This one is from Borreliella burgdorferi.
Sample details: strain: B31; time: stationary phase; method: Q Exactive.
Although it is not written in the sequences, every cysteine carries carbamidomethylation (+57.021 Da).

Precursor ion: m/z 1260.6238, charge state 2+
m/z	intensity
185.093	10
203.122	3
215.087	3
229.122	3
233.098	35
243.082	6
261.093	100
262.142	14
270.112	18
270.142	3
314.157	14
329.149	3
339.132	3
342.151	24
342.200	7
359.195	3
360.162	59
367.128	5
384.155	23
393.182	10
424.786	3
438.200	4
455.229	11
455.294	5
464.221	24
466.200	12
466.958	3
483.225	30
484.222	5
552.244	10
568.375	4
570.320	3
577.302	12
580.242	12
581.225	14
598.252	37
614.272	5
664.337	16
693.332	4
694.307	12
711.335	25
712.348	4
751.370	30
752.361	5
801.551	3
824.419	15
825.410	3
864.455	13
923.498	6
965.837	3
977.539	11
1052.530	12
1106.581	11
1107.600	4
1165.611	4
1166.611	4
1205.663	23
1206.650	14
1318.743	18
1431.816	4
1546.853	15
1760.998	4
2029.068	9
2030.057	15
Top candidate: EMVMPGDN[Deamidated]VDIIVELISSIAMDK (confidence 0.85); alternatively EMVMPGDNVDIIVELISSIAMDK isolated at M+1 (confidence 0.15)
Deamidation and a 13C precursor both add about 1 Da.
Modified residues: deamidation on N8 | Elemental formula: C108H182N24O38S3 | Calculated monoisotopic mass: 2519.2209 Da | Error: +4.8 ppm | Share of listed intensity explained: 60%
Peak annotations (first sequence):
229.122	internal DI
233.098	a2
243.082	b2-H2O
261.093	b2
262.142	y2
270.112	internal PGD
342.151	b3-H2O
342.200	internal DII
359.195	internal SSIA
360.162	b3
393.182	y3
455.294	internal IIVE
464.221	y4
577.302	y5
664.337	y6
751.370	y7
752.361	y7 13C
864.455	y8
977.539	y9
1106.581	y10
1107.600	y10 13C
1205.663	y11
1206.650	y11 13C
1318.743	y12
1431.816	y13
1546.853	y14
2030.057	y19